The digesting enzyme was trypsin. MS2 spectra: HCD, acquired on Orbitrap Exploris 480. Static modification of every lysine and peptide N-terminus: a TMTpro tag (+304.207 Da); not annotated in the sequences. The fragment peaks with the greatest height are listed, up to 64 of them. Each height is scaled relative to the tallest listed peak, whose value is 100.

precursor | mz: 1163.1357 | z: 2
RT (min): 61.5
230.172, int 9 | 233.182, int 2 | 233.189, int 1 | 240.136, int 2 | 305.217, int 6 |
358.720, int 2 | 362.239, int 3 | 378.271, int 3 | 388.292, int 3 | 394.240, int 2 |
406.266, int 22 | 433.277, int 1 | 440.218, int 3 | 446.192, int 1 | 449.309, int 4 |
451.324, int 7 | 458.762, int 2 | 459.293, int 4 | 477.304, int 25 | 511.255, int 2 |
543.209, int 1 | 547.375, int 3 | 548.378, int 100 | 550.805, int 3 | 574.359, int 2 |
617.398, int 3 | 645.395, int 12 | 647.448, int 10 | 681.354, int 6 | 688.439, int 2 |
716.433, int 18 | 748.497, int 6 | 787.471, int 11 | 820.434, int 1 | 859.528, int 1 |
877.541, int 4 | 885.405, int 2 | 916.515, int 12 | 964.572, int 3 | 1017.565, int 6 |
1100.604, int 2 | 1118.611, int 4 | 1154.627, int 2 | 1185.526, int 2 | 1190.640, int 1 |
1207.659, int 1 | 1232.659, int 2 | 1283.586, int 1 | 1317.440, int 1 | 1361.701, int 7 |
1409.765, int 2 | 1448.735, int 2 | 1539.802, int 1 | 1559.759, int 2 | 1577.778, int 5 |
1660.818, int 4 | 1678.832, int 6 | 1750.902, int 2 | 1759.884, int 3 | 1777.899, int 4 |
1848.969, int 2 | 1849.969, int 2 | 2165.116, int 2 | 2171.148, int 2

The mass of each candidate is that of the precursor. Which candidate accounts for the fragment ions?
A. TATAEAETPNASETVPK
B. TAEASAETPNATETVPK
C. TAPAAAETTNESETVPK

Answer C: TAPAAAETTNESETVPK. Compare the matched b and y ions: 14 for A, 12 for B and 24 for C.

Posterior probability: 99%
Interpreted peaks:
* 548.378 = y2
* 477.304 = b2
* 406.266 = b1
* 716.433 = b5
* 916.515 = b7
* 645.395 = b4
* 787.471 = b6
* 647.448 = y3
* 1361.701 = b11
* 451.324 = y1
* 748.497 = y4
* 1678.832 = b14
* 305.217 = whole tag
* 1017.565 = b8
* 1577.778 = b13
* 1777.899 = b15
* 877.541 = y5
* 1660.818 = b14-H2O
* 449.309 = a2
* 1118.611 = b9
* 459.293 = b2-H2O
* 1759.884 = b15-H2O
* 964.572 = y6
* 617.398 = a4
* 440.218 = int. PAAAE
* 378.271 = a1
* 240.136 = int. APA
* 1849.969 = y15 isotope
* 688.439 = a5
* 1448.735 = b12
* 1100.604 = b9-H2O
* 574.359 = b3
* 1409.765 = y10
* 1154.627 = precursor-NH3++
* 1232.659 = b10
* 1848.969 = y15
* 1559.759 = b13-H2O
* 1207.659 = y8
* 1190.640 = y8-NH3
* 859.528 = y5-H2O
* 446.192 = int. ETTN